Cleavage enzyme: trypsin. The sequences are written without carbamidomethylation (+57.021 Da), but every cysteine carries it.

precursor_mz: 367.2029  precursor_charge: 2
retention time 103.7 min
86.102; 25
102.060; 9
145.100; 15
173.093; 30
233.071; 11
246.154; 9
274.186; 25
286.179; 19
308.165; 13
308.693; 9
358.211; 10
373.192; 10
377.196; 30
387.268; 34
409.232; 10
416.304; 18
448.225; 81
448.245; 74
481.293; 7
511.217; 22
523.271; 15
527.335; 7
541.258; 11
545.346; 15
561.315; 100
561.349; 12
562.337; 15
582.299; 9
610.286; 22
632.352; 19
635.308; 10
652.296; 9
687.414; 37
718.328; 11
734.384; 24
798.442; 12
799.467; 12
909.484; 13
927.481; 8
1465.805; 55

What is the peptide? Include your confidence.
TAIAMAR
Estimated confidence: confident, 99%
Alternatives: nothing close

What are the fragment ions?
145.10 [a(2)] | 173.09 [b(2)] | 246.15 [y(2)] | 286.18 [b(3)] | 308.17 [y(6)-NH3(2+)] | 377.20 [y(3)] | 448.23 [y(4)] | 561.32 [y(5)] | 632.35 [y(6)]

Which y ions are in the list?
y2, y3, y4, y5 and y6.

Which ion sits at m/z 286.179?
m/z 286.179 is labelled b(3), which refers to the first 3 residues (TAI), charge 1+.